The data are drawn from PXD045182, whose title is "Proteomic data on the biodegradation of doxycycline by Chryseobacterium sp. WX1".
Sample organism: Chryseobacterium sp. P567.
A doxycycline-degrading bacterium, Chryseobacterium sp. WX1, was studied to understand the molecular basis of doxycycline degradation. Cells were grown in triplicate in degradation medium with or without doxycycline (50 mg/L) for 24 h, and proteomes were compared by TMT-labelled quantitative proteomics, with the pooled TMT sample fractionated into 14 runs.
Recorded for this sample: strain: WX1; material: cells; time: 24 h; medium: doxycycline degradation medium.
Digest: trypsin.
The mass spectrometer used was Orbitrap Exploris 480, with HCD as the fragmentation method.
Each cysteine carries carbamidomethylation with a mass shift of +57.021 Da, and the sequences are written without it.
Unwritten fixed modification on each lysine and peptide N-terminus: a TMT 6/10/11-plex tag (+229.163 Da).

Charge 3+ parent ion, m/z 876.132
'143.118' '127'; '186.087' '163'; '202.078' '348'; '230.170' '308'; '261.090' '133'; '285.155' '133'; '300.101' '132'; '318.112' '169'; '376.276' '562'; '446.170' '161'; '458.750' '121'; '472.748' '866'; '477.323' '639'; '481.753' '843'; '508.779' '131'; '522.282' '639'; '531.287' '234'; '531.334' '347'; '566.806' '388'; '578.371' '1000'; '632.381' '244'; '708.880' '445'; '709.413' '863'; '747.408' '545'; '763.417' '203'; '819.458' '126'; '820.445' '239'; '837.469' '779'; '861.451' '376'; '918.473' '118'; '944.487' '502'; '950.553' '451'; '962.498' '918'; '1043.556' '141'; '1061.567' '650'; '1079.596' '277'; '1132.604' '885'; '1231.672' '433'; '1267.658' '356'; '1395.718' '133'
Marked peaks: 376.276 (y1 +K); 477.323 (y2 +T); 578.371 (y3 +T); 709.413 (y4 +M); 837.469 (y5 +Q); 950.553 (y6 +I); 1079.596 (y7 +E); 1267.658 (y9 +GM); 1395.718 (y10 +Q); 531.334 (b3 +STI); 632.381 (b4 +T); 747.408 (b5 +D); 861.451 (b6 +N); 962.498 (b7 +T); 1061.567 (b8 +V); 1132.604 (b9 +A); 1231.672 (b10 +V); 819.458 (y5-H2O); 820.445 (y5-NH3); 944.487 (b7-H2O); 1043.556 (b8-H2O); 186.087 (internal-QG); 261.090 (internal-ME); 285.155 (internal-VQG); 300.101 (internal-GME-H2O); 318.112 (internal-GME); 446.170 (internal-QGME); 230.170 (whole tag)
Call: STITDNTVAVQGMEIQMTTK - confident, 99%
PTMs: only the fixed ones
Chemical formula: C105[13C]8H194N26[15N]2O38S2
Share of listed intensity explained: 72%
Bond coverage: 16 of 19
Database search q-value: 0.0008
Source protein: DUF4292 domain-containing protein (EU348_05575, A0A411DJZ7)
Precursor neutral mass: 2625.374 Da